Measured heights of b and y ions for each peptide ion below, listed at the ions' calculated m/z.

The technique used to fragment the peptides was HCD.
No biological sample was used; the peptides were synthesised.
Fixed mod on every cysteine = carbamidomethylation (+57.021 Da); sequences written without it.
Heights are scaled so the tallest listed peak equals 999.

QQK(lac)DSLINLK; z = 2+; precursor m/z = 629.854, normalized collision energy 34
147.1128 (I=656) "y1"
257.1244 (I=197) "b2"
260.1969 (I=611) "y2"
374.2398 (I=999) "y3"
457.2405 (I=85) "b3"
487.3239 (I=396) "y4"
501.7951 (I=107) "y8++"
600.4079 (I=216) "y5"
687.4399 (I=467) "y6"
772.3835 (I=55) "b6"
802.4669 (I=818) "y7"
1002.5830 (I=505) "y8"

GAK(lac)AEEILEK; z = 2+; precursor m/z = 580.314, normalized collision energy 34
129.0659 (I=138) "b2"
147.1128 (I=220) "y1"
276.1554 (I=201) "y2"
329.1819 (I=655) "b3"
389.2395 (I=335) "y3"
400.2191 (I=44) "b4"
416.2266 (I=16) "y7++"
502.3235 (I=153) "y4"
516.2846 (I=186) "y8++"
529.2617 (I=10) "b5"
631.3661 (I=144) "y5"
760.4087 (I=416) "y6"
771.3883 (I=25) "b7"
831.4458 (I=999) "y7"
1031.5619 (I=180) "y8"

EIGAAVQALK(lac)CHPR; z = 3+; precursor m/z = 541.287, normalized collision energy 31
175.1190 (I=642) "y1"
243.1339 (I=103) "b2"
272.1717 (I=999) "y2"
300.1554 (I=33) "b3"
371.1925 (I=44) "b4"
409.2306 (I=93) "y3"
669.3566 (I=7) "b7"
675.8453 (I=12) "b12++"
746.9063 (I=7) "y13++"

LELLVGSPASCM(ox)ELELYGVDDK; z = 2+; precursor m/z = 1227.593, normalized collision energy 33
147.1128 (I=135) "y1"
243.1339 (I=904) "b2"
262.1397 (I=163) "y2"
356.2180 (I=999) "b3"
377.1667 (I=189) "y3"
469.3021 (I=157) "b4"
533.2566 (I=341) "y5"
696.3199 (I=193) "y6"
809.4039 (I=239) "y7"
938.4465 (I=170) "y8"
1051.5306 (I=101) "y9"
1180.5732 (I=95) "y10"

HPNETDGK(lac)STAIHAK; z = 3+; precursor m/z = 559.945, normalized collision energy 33
147.1128 (I=259) "y1"
218.1499 (I=219) "y2"
235.1190 (I=269) "b2"
320.6925 (I=134) "y6++"
355.2088 (I=503) "y3"
468.2929 (I=211) "y4"
539.3300 (I=407) "y5"
640.3777 (I=479) "y6"
727.4097 (I=999) "y7"
751.3005 (I=349) "b7"
951.4166 (I=133) "b8"

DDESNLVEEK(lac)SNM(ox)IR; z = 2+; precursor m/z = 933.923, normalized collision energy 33
175.1190 (I=357) "y1"
231.0612 (I=242) "b2"
288.2030 (I=80) "y2"
360.1038 (I=299) "b3"
435.2384 (I=84) "y3"
447.1358 (I=90) "b4"
549.2814 (I=100) "y4"
561.1787 (I=145) "b5"
636.3134 (I=420) "y5"
674.2628 (I=373) "b6"
773.3312 (I=60) "b7"
836.4294 (I=357) "y6"
965.4720 (I=314) "y7"
1094.5146 (I=999) "y8"
1193.5830 (I=709) "y9"
1306.6671 (I=150) "y10"
1420.7101 (I=51) "y11"
1507.7421 (I=46) "y12"

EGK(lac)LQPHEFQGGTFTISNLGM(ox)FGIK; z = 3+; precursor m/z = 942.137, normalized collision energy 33
147.1128 (I=275) "y1"
260.1969 (I=101) "y2"
317.2183 (I=235) "y3"
387.1874 (I=999) "b3"
464.2867 (I=283) "y4"
500.2715 (I=191) "b4"
628.3301 (I=137) "b5"
668.3436 (I=488) "y6"
741.3546 (I=114) "b13++"
781.4277 (I=206) "y7"
862.4418 (I=100) "b7"
895.4706 (I=237) "y8"
982.5026 (I=761) "y9"
991.4843 (I=102) "b8"
1095.5867 (I=321) "y10"
1138.5527 (I=121) "b9"
1196.6344 (I=238) "y11"
1266.6113 (I=224) "b10"
1380.6543 (I=77) "b12"
1481.7019 (I=74) "b13"
1558.7933 (I=70) "y15"

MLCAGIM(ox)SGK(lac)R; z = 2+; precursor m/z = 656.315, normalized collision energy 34
175.1190 (I=280) "y1"
245.1318 (I=37) "b2"
375.2350 (I=67) "y2"
390.2076 (I=35) "y6++"
418.7184 (I=45) "y7++"
432.2565 (I=14) "y3"
533.2211 (I=33) "b5"
779.4080 (I=147) "y6"
836.4294 (I=999) "y7"

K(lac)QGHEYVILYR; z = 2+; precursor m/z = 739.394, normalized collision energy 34
175.1190 (I=999) "y1"
329.1819 (I=184) "b2"
338.1823 (I=138) "y2"
564.3504 (I=97) "y4"
663.4188 (I=106) "y5"
826.4822 (I=210) "y6"
1092.5836 (I=184) "y8"
1149.6051 (I=442) "y9"
1277.6637 (I=84) "y10"

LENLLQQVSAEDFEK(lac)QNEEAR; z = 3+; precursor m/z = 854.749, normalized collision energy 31
175.1190 (I=300) "y1"
243.1339 (I=158) "b2"
246.1561 (I=365) "y2"
357.1768 (I=478) "b3"
373.6750 (I=9) "y6++"
375.1987 (I=146) "y3"
470.2609 (I=397) "b4"
473.7331 (I=148) "y7++"
504.2412 (I=275) "y4"
583.3450 (I=102) "b5"
611.7886 (I=33) "y9++"
618.2842 (I=999) "y5"
711.4036 (I=228) "b6"
746.3428 (I=658) "y6"
839.4622 (I=194) "b7"
938.5306 (I=119) "b8"
946.4589 (I=817) "y7"
990.4507 (I=19) "y16++"
1025.5626 (I=40) "b9"
1046.9927 (I=57) "y17++"
1075.5015 (I=397) "y8"
1094.5238 (I=31) "b18++"
1096.5997 (I=46) "b10"
1103.5348 (I=31) "y18++"
1222.5698 (I=151) "y9"
1225.6423 (I=70) "b11"
1337.5968 (I=179) "y10"
1466.6394 (I=36) "y11"
1624.7085 (I=197) "y13"

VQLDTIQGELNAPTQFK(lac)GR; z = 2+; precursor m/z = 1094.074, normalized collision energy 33
175.1190 (I=152) "y1"
228.1343 (I=650) "b2"
232.1404 (I=188) "y2"
341.2183 (I=148) "b3"
432.2565 (I=157) "y3"
456.2453 (I=83) "b4"
557.2930 (I=94) "b5"
579.3250 (I=176) "y4"
670.3770 (I=53) "b6"
707.3835 (I=75) "y5"
798.4356 (I=14) "b7"
808.4312 (I=52) "y6"
905.4839 (I=999) "y7"
976.5211 (I=447) "y8"
980.5104 (I=20) "y17++"
984.4996 (I=16) "b9"
1090.5640 (I=511) "y9"
1203.6481 (I=452) "y10"
1332.6907 (I=172) "y11"
1389.7122 (I=871) "y12"
1517.7706 (I=659) "y13"
1630.8547 (I=152) "y14"
1731.9025 (I=116) "y15"
1846.9293 (I=95) "y16"
1960.0134 (I=39) "y17"

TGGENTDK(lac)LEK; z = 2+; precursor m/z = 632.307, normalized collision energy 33
147.1128 (I=492) "y1"
159.0764 (I=142) "b2"
216.0979 (I=455) "b3"
276.1554 (I=77) "y2"
345.1405 (I=584) "b4"
389.2395 (I=92) "y3"
589.3555 (I=999) "y4"
805.4302 (I=303) "y6"
919.4731 (I=248) "y7"